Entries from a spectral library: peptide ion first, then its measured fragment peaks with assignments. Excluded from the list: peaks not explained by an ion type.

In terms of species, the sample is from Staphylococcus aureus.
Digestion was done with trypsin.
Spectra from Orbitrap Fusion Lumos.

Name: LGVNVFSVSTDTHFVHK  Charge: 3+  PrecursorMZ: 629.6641
- 1617.81=8 "y14"
- 1600.79=3 "y14-17"
- 1503.76=5 "y13"
- 1404.69=70 "y12"
- 1386.68=15 "y12-18"
- 1257.62=48 "y11"
- 1239.61=12 "y11-18"
- 1170.59=33 "y10"
- 1152.58=5 "y10-18"
- 1071.52=100 "y9"
- 1053.51=16 "y9-18"
- 984.49=25 "y8"
- 883.44=15 "y7"
- 768.42=13 "y6"
- 667.37=9 "y5"
- 530.31=10 "y4"
- 483.29=3 "b5"
- 455.30=4 "a5"
- 448.22=2 "internal-NVFS"
- 384.22=8 "b4"
- 383.24=4 "y3"
- 370.21=7 "internal-GVNV"
- 367.20=5 "b4-17"
- 361.19=4 "internal-NVF"
- 334.18=2 "internal-VFS"
- 316.17=7 "internal-VFS-18"
- 284.17=11 "y2"
- 271.14=15 "internal-GVN"
- 270.18=4 "b3"
- 266.16=6 "y2-18"
- 235.11=6 "internal-FS"
- 214.12=20 "internal-VN"
- 207.11=3 "internal-FS-28"
- 187.11=4 "internal-SV"
- 186.12=16 "internal-VN-28"
- 171.11=9 "b2"
- 169.10=2 "internal-SV-18"
- 159.11=10 "internal-SV-28"
- 157.10=3 "internal-GV"
- 147.11=4 "y1"
- 129.10=5 "y1-18"
- 120.08=6 "F immonium"
- 110.07=3 "H immonium"
P(correct): 99%

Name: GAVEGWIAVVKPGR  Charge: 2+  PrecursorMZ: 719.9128
- 1438.82=17 "prec"
- 1211.69=41 "y11"
- 1082.65=61 "y10"
- 1025.62=22 "y9"
- 839.55=69 "y8"
- 726.46=100 "y7"
- 655.43=32 "y6"
- 600.28=10 "b6"
- 572.28=11 "a6"
- 556.36=27 "y5"
- 541.83=5 "y10(2+)"
- 457.29=19 "y4"
- 414.20=4 "b5"
- 373.15=5 "internal-EGW"
- 357.18=6 "b4"
- 329.19=23 "y3"
- 286.14=4 "internal-VEG"
- 244.11=3 "internal-GW"
- 229.12=4 "internal-VE"
- 228.13=11 "b3"
- 201.12=3 "internal-VE-28"
- 175.12=3 "y1"
- 159.09=5 "W immonium"
P(correct): 99%